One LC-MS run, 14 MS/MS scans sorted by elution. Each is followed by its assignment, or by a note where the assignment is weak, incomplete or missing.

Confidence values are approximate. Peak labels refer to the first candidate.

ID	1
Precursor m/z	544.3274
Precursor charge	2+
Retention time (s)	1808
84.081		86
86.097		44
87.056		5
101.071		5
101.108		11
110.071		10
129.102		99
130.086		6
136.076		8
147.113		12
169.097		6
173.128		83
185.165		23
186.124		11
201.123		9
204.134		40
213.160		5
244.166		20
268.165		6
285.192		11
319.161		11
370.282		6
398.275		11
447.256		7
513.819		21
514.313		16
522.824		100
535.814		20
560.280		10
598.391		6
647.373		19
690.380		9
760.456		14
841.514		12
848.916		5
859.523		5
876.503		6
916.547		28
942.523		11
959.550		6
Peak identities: {"147.113": "y1", "204.134": "y2", "319.161": "y3", "690.380": "y6", "959.550": "y9", "186.124": "b2", "285.192": "b3", "398.275": "b4", "598.391": "b6", "129.102": "y1-H2O", "130.086": "y1-NH3", "942.523": "y9-NH3", "169.097": "b2-NH3", "268.165": "b3-NH3", "101.108": "a1", "370.282": "a4", "535.814": "parent-NH3 2+", "84.081": "imm K-NH3", "86.097": "imm L/I"}
Candidates, best first:
1. KGVITVK(carb)DGK: low
2. K(carb)GVITVKDGK: low
The site of the modification is ambiguous.

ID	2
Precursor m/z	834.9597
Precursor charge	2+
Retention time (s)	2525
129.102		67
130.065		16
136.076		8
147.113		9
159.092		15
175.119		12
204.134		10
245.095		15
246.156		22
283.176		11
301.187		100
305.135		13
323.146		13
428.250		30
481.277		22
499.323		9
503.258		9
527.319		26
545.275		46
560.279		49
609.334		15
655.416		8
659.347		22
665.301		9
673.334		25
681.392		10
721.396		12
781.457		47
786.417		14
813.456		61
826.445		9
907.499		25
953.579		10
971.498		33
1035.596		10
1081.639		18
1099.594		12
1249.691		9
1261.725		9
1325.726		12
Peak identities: {"147.113": "y1", "204.134": "y2", "301.187": "y3", "545.275": "y5", "673.334": "y7", "786.417": "y8", "971.498": "y10", "428.250": "b4", "527.319": "b5", "129.102": "y1-H2O", "283.176": "y3-H2O", "481.277": "y5-CH4SO", "609.334": "y7-CH4SO", "907.499": "y10-CH4SO", "681.392": "b6-NH3", "1035.596": "b10-H2O", "499.323": "a5", "826.445": "parent-NH3 2+"}
Candidates, best first:
1. ALKDVK(carb)GQIGAPM(ox)PGK: moderate
2. ALKDVK(carb)GQIGAP(ox)MPGK: very low
The site of the modification is ambiguous.

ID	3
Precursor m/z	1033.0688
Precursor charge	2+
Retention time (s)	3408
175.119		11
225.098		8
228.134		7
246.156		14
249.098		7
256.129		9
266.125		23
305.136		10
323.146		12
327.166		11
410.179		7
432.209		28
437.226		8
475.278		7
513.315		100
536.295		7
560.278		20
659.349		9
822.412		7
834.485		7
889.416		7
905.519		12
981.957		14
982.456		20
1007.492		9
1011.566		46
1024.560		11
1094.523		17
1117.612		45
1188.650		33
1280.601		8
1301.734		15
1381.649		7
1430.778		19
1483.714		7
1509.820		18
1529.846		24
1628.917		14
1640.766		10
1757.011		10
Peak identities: {"175.119": "y1", "513.315": "y4", "1117.612": "y10", "1188.650": "y11", "1301.734": "y12", "1430.778": "y13", "1529.846": "y14", "1628.917": "y15", "266.125": "b2", "437.226": "b3", "536.295": "b4", "249.098": "b2-NH3", "1024.560": "parent-NH3 2+"}
Candidates, best first:
1. HQK(carb)VVEIAPAAHLDPQLR: high
Precursor error: +0.1 ppm | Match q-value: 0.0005

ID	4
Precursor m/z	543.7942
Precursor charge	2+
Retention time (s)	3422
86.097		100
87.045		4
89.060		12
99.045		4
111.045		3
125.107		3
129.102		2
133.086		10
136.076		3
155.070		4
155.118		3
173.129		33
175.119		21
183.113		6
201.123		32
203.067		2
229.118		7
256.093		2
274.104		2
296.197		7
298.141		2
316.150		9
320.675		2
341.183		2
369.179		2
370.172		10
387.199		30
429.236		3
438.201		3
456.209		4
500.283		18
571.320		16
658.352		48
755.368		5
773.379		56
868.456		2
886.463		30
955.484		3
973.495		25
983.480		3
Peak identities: {"571.320": "y5", "658.352": "y6", "886.463": "y8", "201.123": "b2", "316.150": "b3", "429.236": "b4", "129.102": "y1-H2O", "320.675": "y6-H2O 2+", "868.456": "y8-H2O", "183.113": "b2-H2O", "298.141": "b3-H2O", "173.129": "a2", "229.118": "internal DL", "86.097": "imm L/I"}
Candidates, best first:
1. TVDLSSH(ox)LAK: very low

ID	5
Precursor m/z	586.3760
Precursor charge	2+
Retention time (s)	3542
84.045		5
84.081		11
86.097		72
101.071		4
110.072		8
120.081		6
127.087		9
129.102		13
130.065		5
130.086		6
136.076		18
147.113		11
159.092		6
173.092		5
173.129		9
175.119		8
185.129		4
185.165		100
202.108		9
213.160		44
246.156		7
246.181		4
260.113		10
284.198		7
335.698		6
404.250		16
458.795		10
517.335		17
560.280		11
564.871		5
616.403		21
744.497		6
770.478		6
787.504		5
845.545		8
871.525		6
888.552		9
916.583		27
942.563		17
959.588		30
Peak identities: {"147.113": "y1", "246.181": "y2", "404.250": "y4", "517.335": "y5", "616.403": "y6", "787.504": "y7", "888.552": "y8", "959.588": "y9", "213.160": "b2", "284.198": "b3", "129.102": "y1-H2O", "130.086": "y1-NH3", "770.478": "y7-NH3", "871.525": "y8-NH3", "942.563": "y9-NH3", "185.165": "a2", "173.092": "internal AT", "185.129": "internal IA", "84.081": "imm K-NH3", "86.097": "imm L/I"}
Candidates, best first:
1. VIATK(carb)VLGTVK: moderate
2. VLATK(carb)VLGTVK: very low
These differ only by I and L, which have the same mass.

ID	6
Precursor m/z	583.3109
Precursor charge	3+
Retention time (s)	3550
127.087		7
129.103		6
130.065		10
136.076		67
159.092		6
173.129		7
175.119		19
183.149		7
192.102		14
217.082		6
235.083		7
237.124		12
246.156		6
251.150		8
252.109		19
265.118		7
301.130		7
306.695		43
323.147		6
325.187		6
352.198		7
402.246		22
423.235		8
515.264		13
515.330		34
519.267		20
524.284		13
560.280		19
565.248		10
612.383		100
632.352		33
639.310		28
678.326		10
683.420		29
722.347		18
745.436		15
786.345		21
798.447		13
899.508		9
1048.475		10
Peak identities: none
Candidates, best first: none found

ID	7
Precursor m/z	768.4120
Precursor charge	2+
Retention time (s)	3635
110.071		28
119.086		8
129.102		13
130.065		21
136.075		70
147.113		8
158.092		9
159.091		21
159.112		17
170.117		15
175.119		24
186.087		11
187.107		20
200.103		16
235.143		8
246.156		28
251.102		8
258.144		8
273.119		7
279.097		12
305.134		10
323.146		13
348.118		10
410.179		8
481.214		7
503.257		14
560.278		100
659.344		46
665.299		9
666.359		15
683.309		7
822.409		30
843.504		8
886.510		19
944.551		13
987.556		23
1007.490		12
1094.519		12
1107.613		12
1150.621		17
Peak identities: {"175.119": "y1", "886.510": "y8", "987.556": "y9", "1150.621": "y10", "187.107": "b2", "258.144": "b3", "158.092": "y1-NH3", "666.359": "y12-H2O 2+", "159.112": "a2", "136.075": "imm Y"}
Candidates, best first:
1. SVAQYTGGIAK(carb)LER: very low

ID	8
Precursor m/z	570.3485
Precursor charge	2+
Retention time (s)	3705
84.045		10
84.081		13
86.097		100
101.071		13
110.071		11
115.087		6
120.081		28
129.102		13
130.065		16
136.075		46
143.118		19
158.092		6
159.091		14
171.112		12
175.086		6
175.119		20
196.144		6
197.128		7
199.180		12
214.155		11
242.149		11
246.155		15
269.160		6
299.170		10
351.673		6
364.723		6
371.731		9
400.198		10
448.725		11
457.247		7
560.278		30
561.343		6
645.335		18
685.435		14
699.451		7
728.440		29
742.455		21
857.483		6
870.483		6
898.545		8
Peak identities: {"175.119": "y1", "728.440": "y6", "364.723": "y6 2+", "898.545": "y8", "242.149": "b2", "299.170": "b3", "158.092": "y1-NH3", "101.071": "a1", "214.155": "a2", "561.343": "parent-H2O 2+", "84.045": "imm Q-NH3", "86.097": "imm L/I"}
Candidates, best first:
1. QLGLPTALK(carb)R: very low

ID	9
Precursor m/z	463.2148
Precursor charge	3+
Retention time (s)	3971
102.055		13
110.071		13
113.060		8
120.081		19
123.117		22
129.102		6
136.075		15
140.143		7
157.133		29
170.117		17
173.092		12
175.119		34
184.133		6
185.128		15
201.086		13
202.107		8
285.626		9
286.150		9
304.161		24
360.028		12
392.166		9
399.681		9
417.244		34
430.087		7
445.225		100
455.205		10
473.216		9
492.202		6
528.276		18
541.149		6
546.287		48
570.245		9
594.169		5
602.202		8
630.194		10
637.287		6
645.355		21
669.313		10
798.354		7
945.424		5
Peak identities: {"175.119": "y1", "304.161": "y2", "417.244": "y3", "570.245": "y4", "285.626": "y4 2+", "669.313": "y5", "798.354": "y6", "399.681": "y6 2+", "945.424": "y7", "473.216": "y7 2+", "185.128": "b2", "286.150": "y2-H2O", "157.133": "a2", "102.055": "imm E", "120.081": "imm F"}
Candidates, best first:
1. IAEEFEVELER + an aluminium ion in place of three protons (+23.958 Da) (site open): high

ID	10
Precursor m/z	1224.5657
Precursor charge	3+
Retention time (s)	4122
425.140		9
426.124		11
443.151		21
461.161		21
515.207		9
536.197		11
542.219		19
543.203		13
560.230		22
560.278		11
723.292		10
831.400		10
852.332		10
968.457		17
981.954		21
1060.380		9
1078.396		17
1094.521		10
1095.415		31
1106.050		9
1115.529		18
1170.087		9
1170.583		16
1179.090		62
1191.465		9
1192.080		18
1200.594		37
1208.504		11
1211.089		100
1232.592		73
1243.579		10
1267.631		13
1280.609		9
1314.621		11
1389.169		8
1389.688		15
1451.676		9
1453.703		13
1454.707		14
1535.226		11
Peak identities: none
Candidates, best first: unknown

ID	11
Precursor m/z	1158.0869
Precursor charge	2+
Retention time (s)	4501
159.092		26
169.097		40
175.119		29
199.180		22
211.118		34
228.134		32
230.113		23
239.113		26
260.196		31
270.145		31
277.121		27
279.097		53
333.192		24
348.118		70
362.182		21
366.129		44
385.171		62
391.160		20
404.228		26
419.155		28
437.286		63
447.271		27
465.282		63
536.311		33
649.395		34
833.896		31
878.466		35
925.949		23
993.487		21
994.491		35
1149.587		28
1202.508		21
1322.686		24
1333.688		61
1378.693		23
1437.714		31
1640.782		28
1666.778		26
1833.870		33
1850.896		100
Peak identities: {"260.196": "y2", "536.311": "y4", "649.395": "y5", "878.466": "y7", "993.487": "y8", "1378.693": "y12", "1850.896": "y16", "925.949": "y16 2+", "465.282": "b4", "1322.686": "b12", "1437.714": "b13", "1666.778": "b15", "833.896": "b15 2+", "1833.870": "y16-NH3", "447.271": "b4-H2O", "199.180": "a2", "437.286": "a4", "211.118": "internal TH-CO", "239.113": "internal TH", "277.121": "internal IM(diox)"}
Candidates, best first:
1. IITHPNFNGNTLDNDIM(diox)LIK: low

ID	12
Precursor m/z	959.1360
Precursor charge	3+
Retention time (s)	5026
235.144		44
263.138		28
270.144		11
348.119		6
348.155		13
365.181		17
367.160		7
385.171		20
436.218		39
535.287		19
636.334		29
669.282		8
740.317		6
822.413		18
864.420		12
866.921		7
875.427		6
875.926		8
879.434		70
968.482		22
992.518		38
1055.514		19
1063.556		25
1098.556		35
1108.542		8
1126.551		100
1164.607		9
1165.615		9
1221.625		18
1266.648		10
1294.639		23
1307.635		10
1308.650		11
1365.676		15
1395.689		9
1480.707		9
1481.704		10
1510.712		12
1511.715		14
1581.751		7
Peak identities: {"365.181": "y2", "436.218": "y3", "535.287": "y4", "636.334": "y5", "822.413": "y6", "879.434": "y7", "992.518": "y8", "1063.556": "y9", "1164.607": "y10", "1221.625": "y11", "1308.650": "y12", "1365.676": "y13", "1480.707": "y14", "1581.751": "y15", "875.427": "y17 2+", "263.138": "b2", "968.482": "b8", "1055.514": "b9", "1126.551": "b10", "1294.639": "b12", "1395.689": "b13", "1510.712": "b14", "348.155": "y2-NH3", "1108.542": "b10-H2O", "235.144": "a2", "1098.556": "a10", "1266.648": "a12", "270.144": "internal PAT", "385.171": "internal PATD", "875.926": "y17 2+ iso1", "1165.615": "y10 iso1", "1481.704": "y14 iso1", "1511.715": "b14 iso1"}
Candidates, best first:
1. YVLTGRYDSAPATDGSGTALGWTVAW(diox)K: high
Precursor error: +1.3 ppm | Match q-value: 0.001

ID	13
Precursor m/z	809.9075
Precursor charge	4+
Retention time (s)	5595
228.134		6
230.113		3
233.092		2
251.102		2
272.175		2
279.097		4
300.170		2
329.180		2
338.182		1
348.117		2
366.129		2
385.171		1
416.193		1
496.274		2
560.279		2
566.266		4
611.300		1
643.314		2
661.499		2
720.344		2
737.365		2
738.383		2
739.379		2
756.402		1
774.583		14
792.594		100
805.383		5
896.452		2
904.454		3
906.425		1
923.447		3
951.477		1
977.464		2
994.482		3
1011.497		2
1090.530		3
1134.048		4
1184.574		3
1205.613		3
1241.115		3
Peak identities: {"496.274": "y4", "611.300": "y5", "805.383": "y7", "904.454": "y8", "1205.613": "y11", "896.452": "y16 2+", "1011.497": "y18 2+", "1090.530": "y20 2+", "1134.048": "y21 2+", "1184.574": "y22 2+", "1241.115": "y23 2+", "228.134": "b2", "329.180": "b3", "643.314": "b5", "756.402": "b6", "738.383": "b6-H2O", "739.379": "b6-NH3", "416.193": "internal TQW"}
Candidates, best first:
1. INTQWLLTSGTTEANAW(ox)KSTLVGHDTFTK: very low

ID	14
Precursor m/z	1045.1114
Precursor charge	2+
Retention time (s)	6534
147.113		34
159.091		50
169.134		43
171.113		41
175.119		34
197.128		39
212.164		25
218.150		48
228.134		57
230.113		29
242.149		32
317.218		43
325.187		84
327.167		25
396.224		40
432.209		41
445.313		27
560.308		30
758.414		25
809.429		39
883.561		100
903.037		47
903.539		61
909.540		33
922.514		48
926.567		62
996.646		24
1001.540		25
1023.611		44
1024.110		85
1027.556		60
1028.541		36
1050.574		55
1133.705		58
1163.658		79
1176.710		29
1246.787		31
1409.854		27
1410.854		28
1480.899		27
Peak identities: none
Candidates, best first: none found

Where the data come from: Organism: Homo sapiens. UV crosslinking (600 mJ/cm2), lysis, biotinylated 90-mer DNA probe capture of target RNA on streptavidin beads, tryptic digestion; nanoLC C18 120 min gradient on Q Exactive HF, top-20 DDA; Proteome Discoverer 2.2. Experimental condition: strain: SH-SY5Y; material: cells; genotype: stably expressing Tau minigene; treatment: GAPDH mRNA probe pull-down (control); extract: RNA antisense purification after UV crosslinking. The protease used was trypsin. The spectra come from Q Exactive HF, and fragmentation was by HCD.